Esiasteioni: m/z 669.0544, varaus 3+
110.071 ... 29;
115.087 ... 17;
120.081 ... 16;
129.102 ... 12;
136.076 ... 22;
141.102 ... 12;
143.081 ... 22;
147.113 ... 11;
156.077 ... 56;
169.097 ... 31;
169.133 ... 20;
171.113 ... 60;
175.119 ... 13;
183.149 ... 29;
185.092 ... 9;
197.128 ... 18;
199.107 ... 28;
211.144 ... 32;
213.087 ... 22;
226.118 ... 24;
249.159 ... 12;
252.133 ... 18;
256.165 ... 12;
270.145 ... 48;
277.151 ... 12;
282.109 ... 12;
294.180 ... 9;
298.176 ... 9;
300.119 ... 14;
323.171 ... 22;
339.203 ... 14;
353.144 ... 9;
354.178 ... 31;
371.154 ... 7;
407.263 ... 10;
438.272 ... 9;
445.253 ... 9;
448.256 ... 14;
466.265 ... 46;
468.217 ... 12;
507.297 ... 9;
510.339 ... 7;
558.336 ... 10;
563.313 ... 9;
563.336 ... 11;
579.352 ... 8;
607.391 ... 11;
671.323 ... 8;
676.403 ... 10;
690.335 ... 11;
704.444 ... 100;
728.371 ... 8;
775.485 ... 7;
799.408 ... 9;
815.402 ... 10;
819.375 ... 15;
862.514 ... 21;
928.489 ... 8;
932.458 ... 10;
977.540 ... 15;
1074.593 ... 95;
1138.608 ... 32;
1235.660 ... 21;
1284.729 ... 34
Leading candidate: AALPATPVPLPDSAPPHLLK
Confidence: very strong, 99%
Chemical formula: C94H153N23O25
Theoretical neutral mass: 2004.1408 Da
Bonds covered: 11 of 19
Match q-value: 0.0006
Observed mass: 2004.141 Da
Ion assignments: 110.071 H immonium; 115.087 a2; 129.102 y1-H2O; 143.081 b2; 147.113 y1; 252.133 int(PAT-H2O); 256.165 b3; 270.145 int(PAT); 282.109 int(PDS-H2O); 294.180 int(PVP); 298.176 int(TPV); 300.119 int(PDS); 371.154 int(PDSA); 407.263 int(PVPL); 445.253 int(PPHL); 466.265 int(PATPV); 507.297 b6-H2O; 510.339 y4; 558.336 int(PPHLL); 607.391 y5; 704.444 y6; 775.485 y7; 862.514 y8; 977.540 y9; 1074.593 y10; 1284.729 y12

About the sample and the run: The study's record names Spodoptera frugiperda and Trichoplusia ni. Sample conditions: strain: Sf21; material: cells; extract: tryptic peptides, high pH reversed-phase prefractionated; method: MaxQuant Andromeda peak list, HCD FTMS. The peptides come from proteins digested with trypsin. Charge deconvolution was applied to those fragments whose charge was readable.